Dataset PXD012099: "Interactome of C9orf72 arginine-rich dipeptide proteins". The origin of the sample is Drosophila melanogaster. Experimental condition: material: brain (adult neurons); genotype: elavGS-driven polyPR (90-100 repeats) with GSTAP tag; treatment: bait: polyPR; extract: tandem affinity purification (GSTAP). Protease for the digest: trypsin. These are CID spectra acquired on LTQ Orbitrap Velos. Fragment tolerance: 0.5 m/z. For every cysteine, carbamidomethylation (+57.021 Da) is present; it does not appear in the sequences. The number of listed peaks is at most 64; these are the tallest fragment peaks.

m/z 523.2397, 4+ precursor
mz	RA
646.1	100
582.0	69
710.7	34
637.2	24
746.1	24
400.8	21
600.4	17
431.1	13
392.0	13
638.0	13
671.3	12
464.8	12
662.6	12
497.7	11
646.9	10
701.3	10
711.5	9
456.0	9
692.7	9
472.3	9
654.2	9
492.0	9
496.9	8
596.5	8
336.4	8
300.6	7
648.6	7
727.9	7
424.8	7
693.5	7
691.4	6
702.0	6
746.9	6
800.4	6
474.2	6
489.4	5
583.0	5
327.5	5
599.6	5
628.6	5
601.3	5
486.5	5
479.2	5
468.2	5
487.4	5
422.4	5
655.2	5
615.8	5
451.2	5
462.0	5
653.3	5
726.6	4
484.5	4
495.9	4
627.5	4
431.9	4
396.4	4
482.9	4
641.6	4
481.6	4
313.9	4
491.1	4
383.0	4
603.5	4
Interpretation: GREEQAEQDGEEEGGRVSK 99%
Modifications: none
Precursor error: -0.5 ppm
Bonds covered: 7 of 18
Peak labels:
400.8 b7^2
464.8 b8^2
472.3 b4
489.4 y4
582.0 y11^2
600.4 b5
601.3 b5 13C
603.5 y6
646.1 y12^2
671.3 b6
710.7 y13^2
746.1 y14^2
800.4 b7